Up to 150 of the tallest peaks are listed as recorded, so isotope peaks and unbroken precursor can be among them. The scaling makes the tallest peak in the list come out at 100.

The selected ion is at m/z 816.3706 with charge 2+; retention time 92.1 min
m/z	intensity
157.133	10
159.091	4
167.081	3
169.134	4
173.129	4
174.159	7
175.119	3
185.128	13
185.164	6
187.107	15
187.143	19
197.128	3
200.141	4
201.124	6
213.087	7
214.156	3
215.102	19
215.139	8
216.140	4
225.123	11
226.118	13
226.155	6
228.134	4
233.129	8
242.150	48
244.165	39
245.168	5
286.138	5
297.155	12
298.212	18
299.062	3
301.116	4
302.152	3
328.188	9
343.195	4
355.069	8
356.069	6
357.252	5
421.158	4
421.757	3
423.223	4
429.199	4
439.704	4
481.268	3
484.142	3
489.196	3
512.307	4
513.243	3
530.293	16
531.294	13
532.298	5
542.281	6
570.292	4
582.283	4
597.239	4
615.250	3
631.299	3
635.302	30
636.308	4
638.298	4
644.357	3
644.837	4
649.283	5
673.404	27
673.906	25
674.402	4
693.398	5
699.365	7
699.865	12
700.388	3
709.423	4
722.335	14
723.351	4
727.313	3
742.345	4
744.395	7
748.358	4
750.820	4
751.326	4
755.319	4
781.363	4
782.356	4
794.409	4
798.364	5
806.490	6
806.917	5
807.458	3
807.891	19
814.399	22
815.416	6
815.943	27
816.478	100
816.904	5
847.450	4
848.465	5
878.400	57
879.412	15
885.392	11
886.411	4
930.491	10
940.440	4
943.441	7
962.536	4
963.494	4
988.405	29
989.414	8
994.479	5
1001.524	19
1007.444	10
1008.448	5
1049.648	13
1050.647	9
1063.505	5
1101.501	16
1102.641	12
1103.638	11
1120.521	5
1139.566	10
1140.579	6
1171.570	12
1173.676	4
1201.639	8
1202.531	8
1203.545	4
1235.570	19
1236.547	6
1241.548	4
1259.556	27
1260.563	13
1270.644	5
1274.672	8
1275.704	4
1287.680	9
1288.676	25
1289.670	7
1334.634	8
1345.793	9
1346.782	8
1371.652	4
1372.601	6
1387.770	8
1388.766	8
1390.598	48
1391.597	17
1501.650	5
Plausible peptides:
- IQMGTLCYSPDFEK 99%
Elemental formula: C72H110N16O23S2
Monoisotopic mass: 1630.7371 Da
Share of listed intensity explained: 21%
Backbone bonds with an ion: 8 of 13
Measured neutral mass: 1630.727 Da
Order not fixed by the main ion series: I1-Q2, T5-L6, P10-D11, F12-K14
Peak annotations: 214.156: a2, 225.123: b2-NH3, 242.150: b2, 423.223: y3, 489.196: int(PDFE), 513.243: b5-H2O, 635.302: y5, 636.308: y5 iso1, 722.335: y6, 750.820: y13-H2O++, 751.326: y13-NH3++, 885.392: y7, 988.405: y8, 989.414: y8 iso1, 1202.531: y10, 1203.545: y10 iso1, 1241.548: y11-H2O, 1259.556: y11, 1260.563: y11 iso1, 1372.601: y12-H2O, 1390.598: y12, 1391.597: y12 iso1

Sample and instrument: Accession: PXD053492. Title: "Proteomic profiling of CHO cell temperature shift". Species: Cricetulus griseus. Conditions of this sample: strain: CHO-K1 (monoclonal antibody producing); material: cells; medium: SFM-II; treatment: temperature shift to 31 °C. Protease used: trypsin. MS instrument: Orbitrap Eclipse | fragmentation: HCD.